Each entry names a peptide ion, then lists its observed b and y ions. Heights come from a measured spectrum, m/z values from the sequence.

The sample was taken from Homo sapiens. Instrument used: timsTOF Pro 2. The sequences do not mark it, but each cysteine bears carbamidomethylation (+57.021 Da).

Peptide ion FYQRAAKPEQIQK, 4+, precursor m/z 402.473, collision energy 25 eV
275.171:78 y2
371.708:12 y6++
388.255:73 y3
439.198:44 b3
481.764:77 b8++
506.793:54 y9++
516.314:40 y4
584.844:19 y10++
595.299:86 b4
610.315:51 b10++
645.357:44 y5
737.373:56 b6
742.409:100 y6
865.468:13 b7

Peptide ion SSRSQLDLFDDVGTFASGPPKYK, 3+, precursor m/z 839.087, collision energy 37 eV
387.691:75 b7++
438.271:61 y3
497.771:61 y9++
517.767:65 b9++
535.324:23 y4
548.295:39 y10++
575.280:30 b10++
576.806:60 y11++
626.340:43 y12++
632.377:57 y5
632.794:61 b11++
659.347:16 b6
682.328:37 b12++
689.398:100 y6
741.367:43 y14++
774.374:90 b7
776.430:48 y7
814.901:5 y15++
834.897:72 b15++
847.467:35 y8
870.415:14 b16++
871.443:69 y16++
887.458:49 b8
913.931:58 b17++
928.957:31 y17++
942.442:24 b18++
985.499:30 y18++
994.536:59 y9
1034.526:39 b9
1049.528:7 y19++
1095.583:56 y10
1149.553:32 b10
1152.605:43 y11
1264.580:41 b11
1363.649:29 b12
1521.718:21 b14

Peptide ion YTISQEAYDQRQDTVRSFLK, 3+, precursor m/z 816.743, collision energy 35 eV
265.118:43 b2
378.202:42 b3
465.234:35 b4
593.293:34 b5
625.354:48 y10++
689.383:80 y11++
722.336:23 b6
746.897:39 y12++
749.467:32 y6
799.858:23 b13++
828.429:24 y13++
850.382:23 b14++
850.515:23 y7
863.947:100 y14++
928.469:28 y15++
956.436:21 b8
965.541:30 y8
992.498:79 y16++
1036.014:93 y17++
1071.463:19 b9
1092.556:52 y18++
1093.600:27 y9
1095.016:63 b18++
1143.080:35 y19++
1151.559:36 b19++

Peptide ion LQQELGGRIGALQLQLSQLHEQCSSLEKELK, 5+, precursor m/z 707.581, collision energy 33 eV
370.208:31 b3
389.239:34 y3
498.285:65 b9++
499.251:43 b4
526.796:67 b10++
562.315:21 b11++
618.857:51 b12++
682.886:98 b13++
739.428:71 b14++
846.493:41 y7
882.479:36 b8
908.449:47 y15++
933.525:41 y8
964.991:100 y16++
995.563:35 b9
1029.020:58 y17++
1085.562:57 y18++
1149.592:29 y19++
1221.614:13 y10

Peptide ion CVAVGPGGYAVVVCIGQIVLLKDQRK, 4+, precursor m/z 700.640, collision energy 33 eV
260.106:3 b2
303.214:25 y2
331.143:41 b3
430.212:55 b4
431.272:34 y3
487.233:34 b5
500.319:42 y8++
546.299:32 y4
556.861:33 y9++
584.286:55 b6
620.890:37 y10++
641.308:48 b7
649.401:75 y11++
674.394:24 y5
698.329:51 b8
705.943:36 y12++
785.958:75 y13++
787.478:34 y6
835.493:100 y14++
861.392:58 b9
885.027:71 y15++
900.562:22 y7
932.429:99 b10
934.561:41 y16++
970.080:67 y17++
999.631:25 y8
1031.498:63 b11
1051.611:34 y18++
1108.633:18 y20++
1112.715:14 y9
1130.566:18 b12
1229.635:18 b13
1240.774:41 y10
1297.795:20 y11